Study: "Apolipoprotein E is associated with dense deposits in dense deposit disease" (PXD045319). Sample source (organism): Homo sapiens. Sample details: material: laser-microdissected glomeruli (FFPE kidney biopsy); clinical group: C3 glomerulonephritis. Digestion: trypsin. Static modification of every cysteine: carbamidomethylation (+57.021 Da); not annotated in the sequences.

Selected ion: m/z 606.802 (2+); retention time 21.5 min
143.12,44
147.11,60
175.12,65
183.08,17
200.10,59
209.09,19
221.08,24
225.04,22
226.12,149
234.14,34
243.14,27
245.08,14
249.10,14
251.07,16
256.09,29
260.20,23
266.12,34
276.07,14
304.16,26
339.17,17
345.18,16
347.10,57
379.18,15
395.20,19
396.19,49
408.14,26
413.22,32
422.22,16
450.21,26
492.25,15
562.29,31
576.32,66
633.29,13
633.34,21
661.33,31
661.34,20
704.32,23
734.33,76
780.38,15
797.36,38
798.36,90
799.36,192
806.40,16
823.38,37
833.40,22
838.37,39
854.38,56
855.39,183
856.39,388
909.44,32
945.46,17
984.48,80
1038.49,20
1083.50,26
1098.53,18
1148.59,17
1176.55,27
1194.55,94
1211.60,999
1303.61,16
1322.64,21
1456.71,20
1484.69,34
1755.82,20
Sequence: [-17.0265]-QRQLAAEEER - strong
Modified residues: cyclisation to pyroglutamate on the N-terminus
Formula: C49H81N17O19
Share of listed intensity explained: 8%
Bond coverage: 7 of 9
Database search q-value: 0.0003
Species: Homo sapiens
Stretches of unproven order: Q1-R2, A6-E7
Interpreted peaks:
143.12,44 "?"
147.11,60 "?"
175.12,65 "y1"
183.08,17 "?"
200.10,59 "?"
209.09,19 "?"
221.08,24 "?"
225.04,22 "?"
226.12,149 "?"
234.14,34 "?"
243.14,27 "?"
245.08,14 "?"
249.10,14 "?"
251.07,16 "?"
256.09,29 "?"
260.20,23 "?"
266.12,34 "?"
276.07,14 "?"
304.16,26 "y2"
339.17,17 "?"
345.18,16 "?"
347.10,57 "?"
379.18,15 "b3-NH3"
395.20,19 "?"
396.19,49 "b3"
408.14,26 "?"
413.22,32 "?"
422.22,16 "?"
450.21,26 "?"
492.25,15 "b4-NH3"
562.29,31 "?"
576.32,66 "?"
633.29,13 "y5"
633.34,21 "b6-H2O"
661.33,31 "?"
661.34,20 "?"
704.32,23 "y6"
734.33,76 "?"
780.38,15 "b7"
797.36,38 "?"
798.36,90 "?"
799.36,192 "?"
806.40,16 "?"
823.38,37 "?"
833.40,22 "?"
838.37,39 "?"
854.38,56 "?"
855.39,183 "?"
856.39,388 "?"
909.44,32 "b8"
945.46,17 "y8"
984.48,80 "?"
1038.49,20 "b9"
1083.50,26 "?"
1098.53,18 "?"
1148.59,17 "?"
1176.55,27 "?"
1194.55,94 "?"
1211.60,999 "?"
1303.61,16 "?"
1322.64,21 "?"
1456.71,20 "?"
1484.69,34 "?"
1755.82,20 "?"